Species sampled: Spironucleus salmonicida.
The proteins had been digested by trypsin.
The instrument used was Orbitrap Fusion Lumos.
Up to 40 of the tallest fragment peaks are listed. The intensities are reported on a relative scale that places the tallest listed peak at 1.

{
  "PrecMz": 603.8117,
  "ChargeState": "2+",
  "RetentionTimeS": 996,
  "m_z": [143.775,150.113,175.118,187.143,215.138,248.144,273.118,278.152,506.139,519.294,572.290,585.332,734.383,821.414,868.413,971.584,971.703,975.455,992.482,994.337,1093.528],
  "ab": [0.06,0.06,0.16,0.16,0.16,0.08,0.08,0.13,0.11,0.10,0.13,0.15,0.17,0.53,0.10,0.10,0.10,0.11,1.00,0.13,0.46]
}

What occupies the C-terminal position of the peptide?
The residue is lysine (K).

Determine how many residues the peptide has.
Peptide length = 11 residues.

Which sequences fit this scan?
ITGNSSQQIMK (99%)

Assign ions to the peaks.
mz,ion
992.482,y_9
821.414,y_7
1093.528,y_10
734.383,y_6
215.138,b_2
187.143,a_2
278.152,y_2
975.455,y_9-NH3
519.294,y_4
273.118,TGN internal

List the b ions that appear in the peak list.
b2.

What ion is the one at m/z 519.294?
m/z 519.294 is labelled y_4, which refers to the last 4 residues (QIMK), charge 1+.

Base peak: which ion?
m/z 992.482 corresponds to y_9, i.e. the last 9 residues (GNSSQQIMK), charge 1+.